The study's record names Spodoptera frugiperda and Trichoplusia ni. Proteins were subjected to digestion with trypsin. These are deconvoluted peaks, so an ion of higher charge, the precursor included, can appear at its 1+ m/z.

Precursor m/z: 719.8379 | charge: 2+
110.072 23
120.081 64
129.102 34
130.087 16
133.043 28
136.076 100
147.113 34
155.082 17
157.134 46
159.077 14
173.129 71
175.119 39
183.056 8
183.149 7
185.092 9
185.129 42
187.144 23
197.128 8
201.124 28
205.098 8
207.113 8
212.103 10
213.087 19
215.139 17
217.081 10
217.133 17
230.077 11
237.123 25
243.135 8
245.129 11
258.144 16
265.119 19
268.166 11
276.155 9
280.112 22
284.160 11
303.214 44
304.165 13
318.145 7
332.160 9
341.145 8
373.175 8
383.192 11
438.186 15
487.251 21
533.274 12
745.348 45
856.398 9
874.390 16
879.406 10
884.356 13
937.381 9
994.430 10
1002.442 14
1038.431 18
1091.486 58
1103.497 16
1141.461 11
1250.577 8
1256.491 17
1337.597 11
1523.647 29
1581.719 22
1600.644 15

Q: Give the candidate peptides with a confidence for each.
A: AIYPDVNDIC[+57.0215]MK
Posterior probability: 0.99

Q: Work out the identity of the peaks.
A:
129.102	y1-18
130.087	y1-17
133.043	imm. C(cam)
136.076	imm. Y
147.113	y1
157.134	a2
185.129	b2
438.186	y3
879.406	y7
994.430	y8
1091.486	y9

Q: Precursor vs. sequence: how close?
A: Theory gives m/z 719.8389; the error is then -1.4 ppm.

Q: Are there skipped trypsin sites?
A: It has none.